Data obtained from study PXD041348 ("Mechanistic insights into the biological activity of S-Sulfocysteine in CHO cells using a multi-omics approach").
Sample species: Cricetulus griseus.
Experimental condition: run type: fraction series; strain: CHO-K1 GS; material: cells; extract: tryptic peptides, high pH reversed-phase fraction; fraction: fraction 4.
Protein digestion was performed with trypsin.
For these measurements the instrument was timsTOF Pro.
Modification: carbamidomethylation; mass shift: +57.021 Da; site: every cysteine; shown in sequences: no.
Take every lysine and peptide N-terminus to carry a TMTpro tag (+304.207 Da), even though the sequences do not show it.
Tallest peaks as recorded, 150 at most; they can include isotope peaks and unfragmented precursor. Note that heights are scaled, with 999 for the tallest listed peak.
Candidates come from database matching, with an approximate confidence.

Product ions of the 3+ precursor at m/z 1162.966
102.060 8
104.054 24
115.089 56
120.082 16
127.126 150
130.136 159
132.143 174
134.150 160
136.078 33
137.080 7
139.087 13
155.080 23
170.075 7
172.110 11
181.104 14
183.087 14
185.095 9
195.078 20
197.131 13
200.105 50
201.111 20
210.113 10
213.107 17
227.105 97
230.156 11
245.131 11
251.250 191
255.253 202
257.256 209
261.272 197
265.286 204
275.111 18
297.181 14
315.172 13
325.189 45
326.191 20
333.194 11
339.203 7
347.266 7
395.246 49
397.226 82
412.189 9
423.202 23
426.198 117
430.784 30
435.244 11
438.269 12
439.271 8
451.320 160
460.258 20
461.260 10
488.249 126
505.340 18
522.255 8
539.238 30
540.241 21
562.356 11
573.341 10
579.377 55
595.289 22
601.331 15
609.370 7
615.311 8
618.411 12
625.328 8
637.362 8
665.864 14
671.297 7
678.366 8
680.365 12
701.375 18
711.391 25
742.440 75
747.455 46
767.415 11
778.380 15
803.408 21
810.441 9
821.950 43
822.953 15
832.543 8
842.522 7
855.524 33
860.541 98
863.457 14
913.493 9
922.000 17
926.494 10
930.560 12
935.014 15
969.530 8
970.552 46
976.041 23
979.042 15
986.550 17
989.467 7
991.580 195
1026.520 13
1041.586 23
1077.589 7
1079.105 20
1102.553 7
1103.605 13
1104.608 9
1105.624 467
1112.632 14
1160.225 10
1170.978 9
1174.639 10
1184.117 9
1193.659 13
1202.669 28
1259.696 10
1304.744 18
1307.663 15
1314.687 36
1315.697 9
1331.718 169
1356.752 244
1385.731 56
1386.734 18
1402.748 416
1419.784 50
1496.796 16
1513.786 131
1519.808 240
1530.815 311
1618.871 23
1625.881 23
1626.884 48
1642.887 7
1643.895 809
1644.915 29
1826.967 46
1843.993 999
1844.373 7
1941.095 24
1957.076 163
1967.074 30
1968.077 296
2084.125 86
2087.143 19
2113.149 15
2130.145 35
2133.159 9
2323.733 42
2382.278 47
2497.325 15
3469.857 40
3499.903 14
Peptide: TVLELMNPEAQLPQVYPFAADLYQK [0.99]
Elemental formula: C149[13C]14H254N32[15N]4O45S | Theoretical neutral mass: 3485.8766 Da | Share of listed intensity explained: 70% | Measured neutral mass: 3485.876 Da
Peaks accounted for: y1+ 451.32 | y2+ 579.38 | y3+ 742.44 | y4+ 855.52 | y5+ 970.55 | y6+ 1041.59 | y7+ 1112.63 | y8+ 1259.70 | y9+ 1356.75 | y10+ 1519.81 | y11+ 1618.87 | y13+ 1843.99 | y14+ 1957.08 | y14++ 979.04 | y18+ 2382.28 | b3+ 618.41 | b4+ 747.46 | b5+ 860.54 | b6+ 991.58 | b7+ 1105.62 | b8+ 1202.67 | b9+ 1331.72 | b10+ 1402.75 | b11+ 1530.82 | b12+ 1643.90 | b15+ 1968.08 | y2-NH3+ 562.36 | y13-NH3+ 1826.97 | y13-H2O++ 913.49 | b5-H2O+ 842.52 | b9-NH3+ 1314.69 | b10-NH3+ 1385.73 | b11-NH3+ 1513.79 | b12-H2O+ 1625.88 | b12-NH3+ 1626.88 | b16-H2O+ 2113.15 | a5+ 832.54 | int. LM 245.13 | int. PQV 325.19 | int. QLP 339.20 | int. PEAQ 426.20 | int. LPQV 438.27 | int. PQVY 488.25 | int. PFAADL 615.31 | imm M 104.05 | imm F 120.08 | imm Y 136.08 | reporter 127.13 | reporter 130.14 | reporter 132.14 | reporter 134.15 | imm Y M+1 137.08 | int. PQV M+1 326.19 | b9-NH3+ M+1 1315.70 | b10-NH3+ M+1 1386.73